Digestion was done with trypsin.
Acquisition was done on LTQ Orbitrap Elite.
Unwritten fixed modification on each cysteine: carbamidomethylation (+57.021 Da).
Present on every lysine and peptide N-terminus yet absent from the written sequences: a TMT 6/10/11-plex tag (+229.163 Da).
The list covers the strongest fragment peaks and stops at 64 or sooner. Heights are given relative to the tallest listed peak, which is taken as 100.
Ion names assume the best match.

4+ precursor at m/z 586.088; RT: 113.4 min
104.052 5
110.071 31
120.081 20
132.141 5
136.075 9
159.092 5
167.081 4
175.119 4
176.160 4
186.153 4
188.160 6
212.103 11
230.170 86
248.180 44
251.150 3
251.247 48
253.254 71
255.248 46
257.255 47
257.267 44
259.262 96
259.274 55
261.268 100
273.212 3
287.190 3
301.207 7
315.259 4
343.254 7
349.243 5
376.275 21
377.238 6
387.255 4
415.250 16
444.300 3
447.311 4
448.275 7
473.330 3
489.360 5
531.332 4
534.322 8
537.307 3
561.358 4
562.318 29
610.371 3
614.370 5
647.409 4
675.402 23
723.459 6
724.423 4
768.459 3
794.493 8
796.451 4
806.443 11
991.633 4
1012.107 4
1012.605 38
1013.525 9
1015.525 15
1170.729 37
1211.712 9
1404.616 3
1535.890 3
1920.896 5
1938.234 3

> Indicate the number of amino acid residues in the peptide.
Peptide length = 15 residues.

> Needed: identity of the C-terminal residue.
Lysine, written K.

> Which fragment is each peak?
376.275 is y1 | 991.633 is y5 | 1211.712 is y7 | 1535.890 is y10 | 287.190 is b1 | 415.250 is b2 | 562.318 is b3 | 675.402 is b4 | 806.443 is b5 | 387.255 is a2 | 534.322 is a3 | 647.409 is a4 | 104.052 is immonium M | 120.081 is immonium F | 136.075 is immonium Y | 230.170 is whole tag

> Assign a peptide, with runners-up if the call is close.
GQFLMPNIGYGSNKK - almost certain, 99%

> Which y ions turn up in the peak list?
y1, y5, y7 and y10.

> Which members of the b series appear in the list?
b1, b2, b3, b4 and b5.

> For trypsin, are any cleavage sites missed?
Cleavage was missed after K14, for a total of 1.